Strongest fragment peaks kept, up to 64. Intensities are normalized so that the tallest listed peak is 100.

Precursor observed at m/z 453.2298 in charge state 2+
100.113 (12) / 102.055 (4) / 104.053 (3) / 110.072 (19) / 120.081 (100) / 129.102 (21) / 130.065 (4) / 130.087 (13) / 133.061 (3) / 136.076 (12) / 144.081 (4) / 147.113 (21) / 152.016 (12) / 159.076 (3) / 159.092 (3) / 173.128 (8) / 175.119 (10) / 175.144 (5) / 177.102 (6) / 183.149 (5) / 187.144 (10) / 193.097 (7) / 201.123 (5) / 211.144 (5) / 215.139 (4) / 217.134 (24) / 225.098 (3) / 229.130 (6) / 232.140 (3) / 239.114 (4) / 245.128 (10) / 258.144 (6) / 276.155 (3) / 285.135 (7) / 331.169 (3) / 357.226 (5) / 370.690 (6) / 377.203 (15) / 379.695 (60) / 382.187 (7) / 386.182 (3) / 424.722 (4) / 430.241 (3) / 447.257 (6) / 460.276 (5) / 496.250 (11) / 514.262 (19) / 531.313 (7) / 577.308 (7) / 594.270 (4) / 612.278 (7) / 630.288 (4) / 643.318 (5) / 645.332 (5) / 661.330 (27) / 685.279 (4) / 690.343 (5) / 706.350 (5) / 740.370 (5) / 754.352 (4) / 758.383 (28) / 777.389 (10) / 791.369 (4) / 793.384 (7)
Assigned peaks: 147.113 -> y1 +K, 276.155 -> y2 +E, 377.203 -> y3 +T, 514.262 -> y4 +H, 661.330 -> y5 +F, 331.169 -> y5++, 758.383 -> y6 +P, 379.695 -> y6++, 245.128 -> b2 +FP, 129.102 -> y1-H2O, 130.087 -> y1-NH3, 258.144 -> y2-H2O, 496.250 -> y4-H2O, 643.318 -> y5-H2O, 740.370 -> y6-H2O, 370.690 -> y6-H2O++, 217.134 -> a2, 239.114 -> int(HT), 285.135 -> int(FH), 382.187 -> int(PFH), 386.182 -> int(FHT), 612.278 -> int(PFHTE), 102.055 -> immonium E, 110.072 -> immonium H, 120.081 -> immonium F
Leading candidate: FPFHTEK
P(correct): 99%
PTMs: none; Formula: C44H60N10O11; Calculated mass: 904.4443 Da; Precursor error: +0.8 ppm; Share of listed intensity explained: 66%; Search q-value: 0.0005; Observed mass: 904.445 Da; Stretches of unproven order: none

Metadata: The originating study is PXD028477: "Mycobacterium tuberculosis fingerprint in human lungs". The study's record names Homo sapiens and Mycobacterium tuberculosis H37Rv. Digestion was done with trypsin. Run on Q Exactive HF-X.